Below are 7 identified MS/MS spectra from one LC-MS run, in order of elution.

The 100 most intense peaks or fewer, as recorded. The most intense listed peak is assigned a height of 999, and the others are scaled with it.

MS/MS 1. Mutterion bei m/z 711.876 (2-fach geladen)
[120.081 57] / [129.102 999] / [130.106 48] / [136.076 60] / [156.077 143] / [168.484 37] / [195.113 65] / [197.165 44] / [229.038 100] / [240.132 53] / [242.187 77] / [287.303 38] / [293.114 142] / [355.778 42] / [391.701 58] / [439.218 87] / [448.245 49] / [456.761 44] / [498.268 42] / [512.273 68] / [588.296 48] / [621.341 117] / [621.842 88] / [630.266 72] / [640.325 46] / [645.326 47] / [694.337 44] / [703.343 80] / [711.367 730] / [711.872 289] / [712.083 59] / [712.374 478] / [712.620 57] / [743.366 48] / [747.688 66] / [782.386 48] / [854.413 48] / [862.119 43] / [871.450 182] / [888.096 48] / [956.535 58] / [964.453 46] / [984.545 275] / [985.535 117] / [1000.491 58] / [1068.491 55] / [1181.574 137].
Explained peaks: 439.218 y3, 1068.491 y9, 1181.574 y10, 242.187 b2, 871.450 b8, 984.545 b9, 621.341 b11 2+, 293.114 y2-H2O, 391.701 b7-H2O 2+, 854.413 b8-NH3, 136.076 immonium Y, 621.842 b11 2+ 13C
Candidate peptides: {"KILNDDTALKEY": "fairly confident, 90%"}
Explained intensity: 24% | Bonds covered: 5 of 11 | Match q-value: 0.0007 | Taxon: Homo sapiens

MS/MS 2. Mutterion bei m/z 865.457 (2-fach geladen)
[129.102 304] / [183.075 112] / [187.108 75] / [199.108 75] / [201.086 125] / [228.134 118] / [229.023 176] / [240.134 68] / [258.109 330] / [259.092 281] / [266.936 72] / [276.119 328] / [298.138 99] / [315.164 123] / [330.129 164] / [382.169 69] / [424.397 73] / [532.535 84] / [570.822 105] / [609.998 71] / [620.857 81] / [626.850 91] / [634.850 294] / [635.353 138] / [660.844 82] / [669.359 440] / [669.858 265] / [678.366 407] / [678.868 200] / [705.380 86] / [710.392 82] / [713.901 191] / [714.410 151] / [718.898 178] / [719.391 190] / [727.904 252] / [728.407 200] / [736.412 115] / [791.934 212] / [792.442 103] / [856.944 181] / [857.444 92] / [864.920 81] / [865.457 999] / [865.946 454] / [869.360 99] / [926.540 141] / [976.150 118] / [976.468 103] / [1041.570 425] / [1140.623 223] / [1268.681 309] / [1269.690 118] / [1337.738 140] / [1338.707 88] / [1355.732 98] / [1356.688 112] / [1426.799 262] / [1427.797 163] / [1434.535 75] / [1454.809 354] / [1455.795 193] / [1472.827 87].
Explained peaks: 276.119 y2, 926.540 b9, 1041.570 b10, 1140.623 b11, 570.822 b11 2+, 1268.681 b12, 634.850 b12 2+, 1355.732 b13, 678.366 b13 2+, 1454.809 b14, 727.904 b14 2+, 791.934 b15 2+, 258.109 y2-H2O, 259.092 y2-NH3, 240.134 b2-H2O, 1337.738 b13-H2O, 1338.707 b13-NH3, 669.359 b13-H2O 2+, 718.898 b14-H2O 2+, 719.391 b14-NH3 2+, 1426.799 a14, 856.944 prec-NH3 2+, 865.457 prec 2+, 183.075 internal EA-H2O, 187.108 internal SV, 201.086 internal EA, 228.134 internal VQ, 315.164 internal VQS, 635.353 b12 2+ 13C, 669.858 b13-H2O 2+ 13C, 678.868 b13 2+ 13C, 728.407 b14 2+ 13C, 792.442 b15 2+ 13C, 857.444 prec-NH3 2+ 13C, 1269.690 b12 13C, 1427.797 a14 13C
Candidate peptides: {"KEAASRGILDVQSVQE": "fairly confident, 90%"}
Explained intensity: 71% | Bonds covered: 7 of 15 | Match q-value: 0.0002 | Taxon: Homo sapiens

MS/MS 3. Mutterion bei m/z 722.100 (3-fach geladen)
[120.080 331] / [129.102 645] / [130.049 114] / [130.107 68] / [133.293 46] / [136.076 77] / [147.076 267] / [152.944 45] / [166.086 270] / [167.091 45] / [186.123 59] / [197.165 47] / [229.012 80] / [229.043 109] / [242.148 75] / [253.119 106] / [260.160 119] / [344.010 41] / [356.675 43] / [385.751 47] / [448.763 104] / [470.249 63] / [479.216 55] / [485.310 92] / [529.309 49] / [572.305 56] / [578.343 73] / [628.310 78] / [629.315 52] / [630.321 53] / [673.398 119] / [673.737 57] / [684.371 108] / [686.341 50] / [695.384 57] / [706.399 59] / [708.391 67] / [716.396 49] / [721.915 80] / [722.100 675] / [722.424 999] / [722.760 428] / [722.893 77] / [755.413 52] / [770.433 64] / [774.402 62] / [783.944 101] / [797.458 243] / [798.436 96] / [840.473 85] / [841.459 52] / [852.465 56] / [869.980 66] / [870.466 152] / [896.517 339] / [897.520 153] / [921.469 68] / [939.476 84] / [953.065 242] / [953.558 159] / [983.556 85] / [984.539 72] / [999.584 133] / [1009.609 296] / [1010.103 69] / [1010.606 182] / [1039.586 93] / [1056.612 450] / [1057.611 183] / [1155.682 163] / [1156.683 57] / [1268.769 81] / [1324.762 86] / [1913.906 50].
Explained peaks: 147.076 y1, 260.160 y2, 485.310 y4, 999.584 y9, 1056.612 y10, 1155.682 y11, 578.343 y11 2+, 1268.769 y12, 186.123 b2, 684.371 b6, 797.458 b7, 896.517 b8, 448.763 b8 2+, 1009.609 b9, 783.944 b15 2+, 953.065 b18 2+, 130.049 y1-NH3, 242.148 y2-H2O, 1039.586 y10-NH3, 722.100 prec 3+, 897.520 b8 13C, 953.558 b18 2+ 13C, 1010.606 b9 13C, 1057.611 y10 13C, 1156.683 y11 13C
Candidate peptides: {"KGQIQEIVLVGGSTRIPKIQ": "confident, 99%"}
Explained intensity: 45% | Bonds covered: 11 of 19 | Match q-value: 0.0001 | Taxon: Homo sapiens

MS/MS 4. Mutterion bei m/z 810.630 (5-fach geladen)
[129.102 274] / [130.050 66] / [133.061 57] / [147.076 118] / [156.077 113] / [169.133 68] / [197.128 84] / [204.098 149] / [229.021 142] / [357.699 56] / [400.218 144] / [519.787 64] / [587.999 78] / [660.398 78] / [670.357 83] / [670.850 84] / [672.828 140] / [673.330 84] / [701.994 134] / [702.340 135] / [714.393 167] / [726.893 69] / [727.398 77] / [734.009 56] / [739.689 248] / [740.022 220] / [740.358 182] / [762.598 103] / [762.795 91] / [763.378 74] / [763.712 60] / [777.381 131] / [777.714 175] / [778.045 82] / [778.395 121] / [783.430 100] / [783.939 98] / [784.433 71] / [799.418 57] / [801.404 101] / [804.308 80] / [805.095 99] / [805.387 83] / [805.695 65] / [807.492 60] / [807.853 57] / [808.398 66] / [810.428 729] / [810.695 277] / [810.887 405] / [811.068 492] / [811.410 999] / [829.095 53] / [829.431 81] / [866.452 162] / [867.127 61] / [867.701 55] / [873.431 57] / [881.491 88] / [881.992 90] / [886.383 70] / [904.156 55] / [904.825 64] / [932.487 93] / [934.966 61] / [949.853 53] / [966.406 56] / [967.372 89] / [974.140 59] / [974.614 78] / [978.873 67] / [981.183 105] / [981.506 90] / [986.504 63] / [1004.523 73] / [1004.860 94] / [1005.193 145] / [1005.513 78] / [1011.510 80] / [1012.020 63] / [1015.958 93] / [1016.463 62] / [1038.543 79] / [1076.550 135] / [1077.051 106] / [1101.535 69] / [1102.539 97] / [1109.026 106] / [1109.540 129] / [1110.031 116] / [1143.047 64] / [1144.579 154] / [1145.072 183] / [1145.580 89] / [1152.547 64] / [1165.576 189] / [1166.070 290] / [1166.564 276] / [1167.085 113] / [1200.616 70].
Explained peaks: 714.393 y6, 357.699 y6 2+, 519.787 y9 2+, 670.357 y12 2+, 726.893 y13 2+, 783.430 y14 2+, 881.491 y16 2+, 587.999 y16 3+, 1011.510 b16 2+, 1144.579 b18 2+, 763.378 b18 3+, 866.452 b21 3+, 904.156 b22 3+, 1004.523 b25 3+, 130.050 y1-H2O, 932.487 b7-H2O, 727.398 y13 2+ 13C, 763.712 b18 3+ 13C, 783.939 y14 2+ 13C, 881.992 y16 2+ 13C, 1004.860 b25 3+ 13C, 1005.193 b25 3+ 13C2, 1012.020 b16 2+ 13C, 1145.072 b18 2+ 13C, 1145.580 b18 2+ 13C2
Candidate peptides: {"KIWHHTFYNELRVAPEEHPVLLTEAPLNPKANRE": "fairly confident, 90%"}
Explained intensity: 19% | Bonds covered: 7 of 33 | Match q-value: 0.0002

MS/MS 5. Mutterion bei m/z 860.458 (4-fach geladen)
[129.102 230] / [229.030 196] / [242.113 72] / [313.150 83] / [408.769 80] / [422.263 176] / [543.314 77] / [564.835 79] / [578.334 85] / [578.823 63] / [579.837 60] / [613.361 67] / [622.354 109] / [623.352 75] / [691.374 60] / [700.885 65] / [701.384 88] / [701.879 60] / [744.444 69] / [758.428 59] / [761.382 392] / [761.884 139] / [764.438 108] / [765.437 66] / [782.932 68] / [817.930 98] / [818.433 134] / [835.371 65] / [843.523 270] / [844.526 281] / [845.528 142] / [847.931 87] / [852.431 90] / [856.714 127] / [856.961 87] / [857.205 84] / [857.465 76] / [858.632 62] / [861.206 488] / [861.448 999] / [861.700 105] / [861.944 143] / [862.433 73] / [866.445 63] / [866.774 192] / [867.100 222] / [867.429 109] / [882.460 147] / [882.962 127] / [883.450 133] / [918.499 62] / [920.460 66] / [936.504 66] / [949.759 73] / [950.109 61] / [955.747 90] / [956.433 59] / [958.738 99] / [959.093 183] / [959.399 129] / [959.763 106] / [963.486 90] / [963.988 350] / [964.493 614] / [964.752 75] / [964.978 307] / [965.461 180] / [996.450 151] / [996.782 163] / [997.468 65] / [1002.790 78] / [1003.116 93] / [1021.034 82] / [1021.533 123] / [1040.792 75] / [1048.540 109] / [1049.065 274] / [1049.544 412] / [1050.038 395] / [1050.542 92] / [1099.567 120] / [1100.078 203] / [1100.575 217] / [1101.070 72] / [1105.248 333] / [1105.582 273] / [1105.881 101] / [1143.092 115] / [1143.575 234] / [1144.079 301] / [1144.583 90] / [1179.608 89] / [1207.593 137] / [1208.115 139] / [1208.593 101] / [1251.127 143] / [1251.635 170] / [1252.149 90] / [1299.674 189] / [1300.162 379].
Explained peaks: 764.438 y6, 963.486 y16 2+, 1048.540 y18 2+, 744.444 b7, 843.523 b8, 422.263 b8 2+, 578.334 b12 2+, 700.885 b15 2+, 862.433 y7-NH3, 701.384 b15 2+ 13C, 701.879 b15 2+ 13C2, 765.437 y6 13C, 844.526 b8 13C, 845.528 b8 13C2
Candidate peptides: {"KGLFRAAVPSGASTGIYEALELRDGDKQRYLG": "fairly confident, 90%"}
Explained intensity: 11% | Bonds covered: 7 of 31 | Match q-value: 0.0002 | Taxon: Homo sapiens

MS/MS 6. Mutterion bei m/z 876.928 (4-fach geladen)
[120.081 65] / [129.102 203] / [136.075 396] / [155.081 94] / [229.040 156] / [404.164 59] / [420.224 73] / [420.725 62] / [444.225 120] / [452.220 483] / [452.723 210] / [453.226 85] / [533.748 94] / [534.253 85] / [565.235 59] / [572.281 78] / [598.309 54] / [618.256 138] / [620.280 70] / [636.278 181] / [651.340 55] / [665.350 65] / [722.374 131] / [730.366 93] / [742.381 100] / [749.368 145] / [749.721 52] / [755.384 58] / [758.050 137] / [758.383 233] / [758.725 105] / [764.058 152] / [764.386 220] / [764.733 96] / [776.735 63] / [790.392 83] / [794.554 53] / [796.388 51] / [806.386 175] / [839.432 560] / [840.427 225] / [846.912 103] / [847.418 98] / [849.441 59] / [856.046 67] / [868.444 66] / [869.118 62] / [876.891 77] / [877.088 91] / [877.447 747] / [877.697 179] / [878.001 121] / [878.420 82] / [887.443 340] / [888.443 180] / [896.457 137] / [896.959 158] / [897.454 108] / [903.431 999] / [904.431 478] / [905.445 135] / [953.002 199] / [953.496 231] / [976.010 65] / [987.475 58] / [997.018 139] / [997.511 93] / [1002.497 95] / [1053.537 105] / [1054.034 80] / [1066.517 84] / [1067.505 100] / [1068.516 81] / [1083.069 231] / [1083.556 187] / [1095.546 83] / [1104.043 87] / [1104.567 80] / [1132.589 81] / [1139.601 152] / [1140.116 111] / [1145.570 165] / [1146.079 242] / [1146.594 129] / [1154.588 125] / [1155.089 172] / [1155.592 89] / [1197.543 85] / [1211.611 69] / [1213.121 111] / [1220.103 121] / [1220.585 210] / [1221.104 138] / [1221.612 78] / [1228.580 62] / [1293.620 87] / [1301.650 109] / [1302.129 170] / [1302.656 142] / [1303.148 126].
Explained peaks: 565.235 y4, 636.278 y5, 749.368 y6, 806.386 y7, 903.431 y8, 452.220 y8 2+, 1066.517 y9, 533.748 y9 2+, 1197.543 y10, 404.164 b3, 618.256 b5, 887.443 b7, 444.225 b7 2+, 796.388 b13 2+, 846.912 b14 2+, 896.457 b15 2+, 953.002 b16 2+, 1053.537 b19 2+, 1104.043 b20 2+, 1154.588 b21 2+, 1220.103 b22 2+, 1301.650 b23 2+, 572.281 y5-CH4SO, 742.381 y7-CH4SO, 420.224 y8-CH4SO 2+, 1002.497 y9-CH4SO, 730.366 b12-H2O 2+, 1095.546 b20-NH3 2+, 1145.570 b21-H2O 2+, 1211.611 b22-NH3 2+, 155.081 internal PG, 136.075 immonium Y, 420.725 y8-CH4SO 2+ 13C, 452.723 y8 2+ 13C, 453.226 y8 2+ 13C2, 534.253 y9 2+ 13C, 847.418 b14 2+ 13C, 888.443 b7 13C, 896.959 b15 2+ 13C, 897.454 b15 2+ 13C2, 904.431 y8 13C, 953.496 b16 2+ 13C, 1054.034 b19 2+ 13C, 1146.079 b21-H2O 2+ 13C, 1155.089 b21 2+ 13C, 1155.592 b21 2+ 13C2
Candidate peptides: {"KC[Carbamidomethyl]DVDIRKDLYANTVLSGGTTMYPGIADRM[Oxidation]Q": "confident, 99%"}
Explained intensity: 51% | Bonds covered: 16 of 30 | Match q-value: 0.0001

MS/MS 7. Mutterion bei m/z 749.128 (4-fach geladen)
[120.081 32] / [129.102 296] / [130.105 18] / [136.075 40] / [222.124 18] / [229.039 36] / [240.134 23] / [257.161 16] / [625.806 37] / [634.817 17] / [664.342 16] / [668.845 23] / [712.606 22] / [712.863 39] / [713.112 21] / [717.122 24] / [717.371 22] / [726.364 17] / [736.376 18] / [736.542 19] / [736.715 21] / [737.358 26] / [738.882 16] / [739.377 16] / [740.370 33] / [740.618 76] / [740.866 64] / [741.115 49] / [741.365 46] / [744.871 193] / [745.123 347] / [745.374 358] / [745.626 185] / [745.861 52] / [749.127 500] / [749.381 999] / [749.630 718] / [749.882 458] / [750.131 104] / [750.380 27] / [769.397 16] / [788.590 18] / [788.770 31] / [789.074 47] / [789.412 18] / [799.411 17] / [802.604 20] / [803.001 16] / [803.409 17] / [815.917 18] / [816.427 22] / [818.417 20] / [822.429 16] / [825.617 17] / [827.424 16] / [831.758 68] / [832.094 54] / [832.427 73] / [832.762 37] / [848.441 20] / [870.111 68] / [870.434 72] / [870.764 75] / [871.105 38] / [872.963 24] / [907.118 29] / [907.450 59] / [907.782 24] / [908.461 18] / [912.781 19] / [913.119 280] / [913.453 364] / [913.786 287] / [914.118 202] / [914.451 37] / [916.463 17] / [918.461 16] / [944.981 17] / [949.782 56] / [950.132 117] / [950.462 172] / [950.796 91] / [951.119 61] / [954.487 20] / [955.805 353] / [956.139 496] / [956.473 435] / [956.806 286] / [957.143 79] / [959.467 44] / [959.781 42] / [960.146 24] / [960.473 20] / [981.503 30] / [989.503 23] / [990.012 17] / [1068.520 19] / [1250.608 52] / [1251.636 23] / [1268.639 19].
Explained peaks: 848.441 y7, 815.917 y13 2+, 989.503 y16 2+, 831.758 y20 3+, 870.111 y21 3+, 913.119 y22 3+, 955.805 y23 3+, 257.161 b2, 1250.608 b10, 625.806 b10 2+, 944.981 b15 2+, 959.467 y8-H2O, 240.134 b2-NH3, 120.081 b2-H2O 2+, 737.358 b12-H2O 2+, 744.871 prec-NH3 4+, 749.127 prec 4+, 136.075 immonium Y, 745.123 prec-NH3 4+ 13C, 745.374 prec-NH3 4+ 13C2, 745.626 prec-NH3 4+ 13C3, 749.381 prec 4+ 13C, 749.630 prec 4+ 13C2, 749.882 prec 4+ 13C3, 832.094 y20 3+ 13C, 832.427 y20 3+ 13C2, 832.762 y20 3+ 13C3, 913.453 y22 3+ 13C, 913.786 y22 3+ 13C2, 914.118 y22 3+ 13C3, 956.139 y23 3+ 13C, 956.473 y23 3+ 13C2, 956.806 y23 3+ 13C3, 960.473 y8-H2O 13C, 990.012 y16 2+ 13C
Candidate peptides: {"KQEDEVMRAYLQQLRQETGLRLC[Carbamidomethyl]E": "fairly confident, 90%"}
Explained intensity: 73% | Bonds covered: 9 of 23 | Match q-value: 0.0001 | Taxon: Homo sapiens

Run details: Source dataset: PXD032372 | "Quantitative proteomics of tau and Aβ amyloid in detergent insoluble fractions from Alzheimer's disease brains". In terms of species, the sample is from Homo sapiens. For digestion, Lys-N was used. Setup: Orbitrap Eclipse, HCD.